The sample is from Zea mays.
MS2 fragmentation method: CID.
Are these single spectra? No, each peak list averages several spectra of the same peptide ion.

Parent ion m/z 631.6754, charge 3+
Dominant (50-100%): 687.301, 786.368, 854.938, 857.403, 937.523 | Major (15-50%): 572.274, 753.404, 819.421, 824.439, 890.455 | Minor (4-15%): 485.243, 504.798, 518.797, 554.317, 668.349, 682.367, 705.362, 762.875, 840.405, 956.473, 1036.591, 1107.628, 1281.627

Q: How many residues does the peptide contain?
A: A total of 17 residues.

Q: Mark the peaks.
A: {"y(5)": 687.301, "y(7)": 857.403, "y(6)": 786.368, "b(9)": 937.523, "y(15)^2": 854.938, "y(4)": 572.274, "y(16)^2": 890.455, "b(8)": 824.439, "y(14)^2": 819.421, "y(8)": 956.473, "b(11)": 1107.628, "b(10)": 1036.591, "y(13)^2": 762.875, "y(11)": 1281.627, "b(11)^2": 554.317, "b(10)^2": 518.797, "y(3)": 485.243, "y(12)^2": 705.362}

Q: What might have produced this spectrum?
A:
1. LAALDKPDLVAVDSFYR - 0.99